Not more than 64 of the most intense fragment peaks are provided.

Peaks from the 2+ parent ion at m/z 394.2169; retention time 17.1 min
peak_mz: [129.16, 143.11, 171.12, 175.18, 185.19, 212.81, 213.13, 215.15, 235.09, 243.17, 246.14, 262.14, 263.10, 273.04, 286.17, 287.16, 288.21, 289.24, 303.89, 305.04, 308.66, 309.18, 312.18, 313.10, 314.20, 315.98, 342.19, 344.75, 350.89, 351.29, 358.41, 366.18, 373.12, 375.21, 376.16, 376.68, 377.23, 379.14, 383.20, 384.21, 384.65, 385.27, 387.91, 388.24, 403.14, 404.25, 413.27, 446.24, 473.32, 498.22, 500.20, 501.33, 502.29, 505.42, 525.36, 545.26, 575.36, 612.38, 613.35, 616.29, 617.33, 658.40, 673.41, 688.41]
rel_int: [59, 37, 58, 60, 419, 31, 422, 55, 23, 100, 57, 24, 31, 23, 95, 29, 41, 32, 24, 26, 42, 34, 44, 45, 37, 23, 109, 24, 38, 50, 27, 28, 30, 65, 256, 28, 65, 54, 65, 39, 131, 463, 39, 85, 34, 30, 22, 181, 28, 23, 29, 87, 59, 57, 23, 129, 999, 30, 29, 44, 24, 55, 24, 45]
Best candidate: VLEAEAR
Assignment confidence: 0.80
Runners-up: VIEAEAR - 0.15
Explained peaks for the leading candidate: [(175.18, "y1"), (185.19, "a2"), (213.13, "b2"), (246.14, "y2"), (342.19, "b3"), (375.21, "y3"), (385.27, "prec-H2O 2+"), (413.27, "b4"), (446.24, "y4"), (575.36, "y5"), (688.41, "y6")]

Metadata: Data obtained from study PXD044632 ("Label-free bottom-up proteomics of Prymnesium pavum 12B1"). The sample originates from Prymnesium parvum. Recorded for this sample: strain: 12B1; material: lyophilized cell pellet; extract: tryptic peptides (urea/SDS lysate). Digested with trypsin. Mass spectrometer: Orbitrap Fusion. Fragmentation method: CID. Expect fragment mass errors of up to 0.5 m/z.